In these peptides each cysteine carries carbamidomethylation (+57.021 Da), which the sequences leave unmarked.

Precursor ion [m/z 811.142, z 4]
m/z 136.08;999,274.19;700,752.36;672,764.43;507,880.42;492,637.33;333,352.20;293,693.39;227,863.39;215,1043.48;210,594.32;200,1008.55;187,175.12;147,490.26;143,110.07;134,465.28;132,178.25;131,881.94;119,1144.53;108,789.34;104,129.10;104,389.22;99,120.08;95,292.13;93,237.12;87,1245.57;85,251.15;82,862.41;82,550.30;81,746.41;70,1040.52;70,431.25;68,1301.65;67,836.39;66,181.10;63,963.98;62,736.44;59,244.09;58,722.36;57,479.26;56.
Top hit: TLHIEVAPFYEGNKYYATTYQDFTDVR
Estimated confidence: 99%
Could also be: none
Modified residues: none; Molecular formula: C150H213N35O46; Calculated mass: 3240.5404 Da; Matched intensity: 90%; Cleavages seen: 18 of 26; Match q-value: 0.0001
Fragment assignments: 110.07 immonium H; 120.08 immonium F; 136.08 immonium Y; 175.12 y1; 237.12 y4-NH3(2+); 244.09 internal QD; 251.15 internal LH; 274.19 y2; 292.13 internal YQ; 352.20 b3; 389.22 y3; 431.25 b8(2+); 465.28 b4; 479.26 internal HIEV; 490.26 y4; 594.32 b5; 637.33 y5; 693.39 b6; 736.44 a7; 746.41 b7-H2O; 752.36 y6; 764.43 b7; 862.41 y7-H2O; 863.39 y7-NH3; 880.42 y7; 881.94 b15(2+); 1008.55 b9; 1040.52 b18-H2O(2+); 1043.48 y8; 1144.53 y9; 1245.57 y10

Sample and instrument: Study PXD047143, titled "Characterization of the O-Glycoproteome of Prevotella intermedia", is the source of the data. The sample material stems from Prevotella intermedia ATCC 25611 = DSM 20706. Experimental condition: strain: ATCC 25611. Proteins were cut into peptides with trypsin. Instrument for these spectra: Orbitrap Fusion Lumos.